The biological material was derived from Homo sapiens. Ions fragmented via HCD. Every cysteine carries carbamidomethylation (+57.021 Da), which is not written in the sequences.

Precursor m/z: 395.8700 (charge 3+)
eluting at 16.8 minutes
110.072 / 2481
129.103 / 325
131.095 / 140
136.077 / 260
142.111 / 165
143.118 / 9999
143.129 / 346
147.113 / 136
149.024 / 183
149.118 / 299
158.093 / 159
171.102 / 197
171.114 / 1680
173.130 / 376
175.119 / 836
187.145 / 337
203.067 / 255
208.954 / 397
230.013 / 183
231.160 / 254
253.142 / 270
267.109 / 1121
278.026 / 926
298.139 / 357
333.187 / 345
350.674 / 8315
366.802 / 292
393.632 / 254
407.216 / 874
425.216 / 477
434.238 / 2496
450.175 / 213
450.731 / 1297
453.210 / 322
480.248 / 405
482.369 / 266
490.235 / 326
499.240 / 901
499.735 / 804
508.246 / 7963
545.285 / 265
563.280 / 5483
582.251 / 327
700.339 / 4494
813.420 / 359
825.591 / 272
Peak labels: imm. H 110.072, a2 143.118, y1-NH3 158.093, b2 171.114, y1 175.119, int(DS) 203.067, int(HE) 267.109, y3 333.187, y6++ 350.674, y7++ 407.216, y4 434.238, y8++ 450.731, int(DSIH) 453.210, y9-H2O++ 499.240, y9-NH3++ 499.735, y9++ 508.246, y5 563.280, y6 700.339, y7 813.420
Interpretation: GLDSIHETSAR
Match probability: 99%
Modifications: none
Chemical formula: C48H80N16O19
Theoretical neutral mass: 1184.5786 Da
Matched intensity: 86%
Species: Homo sapiens
Order not shown by the fragments: G1-L2, S9-A10